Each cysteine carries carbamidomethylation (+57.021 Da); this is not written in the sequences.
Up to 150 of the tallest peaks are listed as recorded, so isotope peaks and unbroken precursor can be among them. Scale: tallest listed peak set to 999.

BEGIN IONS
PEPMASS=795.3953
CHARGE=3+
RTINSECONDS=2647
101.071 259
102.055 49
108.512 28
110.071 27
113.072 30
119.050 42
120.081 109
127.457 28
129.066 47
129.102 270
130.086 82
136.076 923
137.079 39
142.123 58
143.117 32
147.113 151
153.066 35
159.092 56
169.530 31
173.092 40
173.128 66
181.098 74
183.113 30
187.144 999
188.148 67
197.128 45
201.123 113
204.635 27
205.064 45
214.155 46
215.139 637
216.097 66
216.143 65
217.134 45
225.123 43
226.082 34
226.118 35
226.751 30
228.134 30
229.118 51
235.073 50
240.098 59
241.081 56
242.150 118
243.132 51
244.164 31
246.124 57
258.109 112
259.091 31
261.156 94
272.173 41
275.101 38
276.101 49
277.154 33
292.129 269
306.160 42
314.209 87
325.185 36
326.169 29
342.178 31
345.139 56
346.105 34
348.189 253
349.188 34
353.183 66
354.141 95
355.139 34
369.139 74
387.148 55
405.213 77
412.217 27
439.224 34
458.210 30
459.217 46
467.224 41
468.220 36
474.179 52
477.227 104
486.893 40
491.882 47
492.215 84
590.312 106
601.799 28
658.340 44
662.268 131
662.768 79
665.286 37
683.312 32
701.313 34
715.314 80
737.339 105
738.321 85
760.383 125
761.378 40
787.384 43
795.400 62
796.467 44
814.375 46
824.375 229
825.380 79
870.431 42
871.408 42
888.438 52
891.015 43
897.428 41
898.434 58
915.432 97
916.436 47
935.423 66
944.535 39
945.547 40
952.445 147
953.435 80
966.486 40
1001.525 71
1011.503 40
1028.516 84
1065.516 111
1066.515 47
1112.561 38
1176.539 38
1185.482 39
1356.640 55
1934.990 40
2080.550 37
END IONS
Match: TIVSQEEQIYQLQSM(ox)LESNK, 0.99
Mods: oxidation on M15
Elemental formula: C101H166N26O38S
Theoretical neutral mass: 2383.1577 Da
Matched intensity: 68%
Species: Salmo salar
Measured neutral mass: 2383.164 Da
Interpreted peaks:
m/z 147.113: y1
m/z 261.156: y2
m/z 348.189: y3
m/z 477.227: y4
m/z 590.312: y5
m/z 737.339: y6
m/z 824.375: y7
m/z 952.445: y8
m/z 1065.516: y9
m/z 1356.640: y11
m/z 215.139: b2
m/z 314.209: b3
m/z 658.340: b6
m/z 787.384: b7
m/z 915.432: b8
m/z 1028.516: b9
m/z 129.102: y1-H2O
m/z 130.086: y1-NH3
m/z 459.217: y4-H2O
m/z 760.383: y7-CH4SO
m/z 888.438: y8-CH4SO
m/z 935.423: y8-NH3
m/z 468.220: y8-NH3++
m/z 1001.525: y9-CH4SO
m/z 1176.539: y10-NH3
m/z 197.128: b2-H2O
m/z 897.428: b8-H2O
m/z 1011.503: b9-NH3
m/z 187.144: a2
m/z 214.155: int(QI-CO)
m/z 216.097: int(SQ)
m/z 225.123: int(LE-H2O)
m/z 235.073: int(SM(ox))
m/z 240.098: int(QE-H2O)
m/z 241.081: int(EE-H2O)
m/z 242.150: int(QI)
m/z 243.132: int(LE)
m/z 258.109: int(QE)
m/z 259.091: int(EE)
m/z 277.154: int(IY)
m/z 292.129: int(YQ)
m/z 345.139: int(SQE)
m/z 369.139: int(QEE-H2O)
m/z 387.148: int(QEE)
m/z 405.213: int(QIY)
m/z 474.179: int(SQEE)
m/z 101.071: immonium Q
m/z 102.055: immonium E
m/z 136.076: immonium Y
m/z 137.079: immonium Y iso1
m/z 188.148: a2 iso1
m/z 216.143: b2 iso1
m/z 825.380: y7 iso1
m/z 916.436: b8 iso1
m/z 1066.515: y9 iso1

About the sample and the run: The sample is from Salmo salar. Experimental condition: material: blood serum. Proteins were proteolysed with trypsin. Note that the data were acquired on Q Exactive with HCD fragmentation.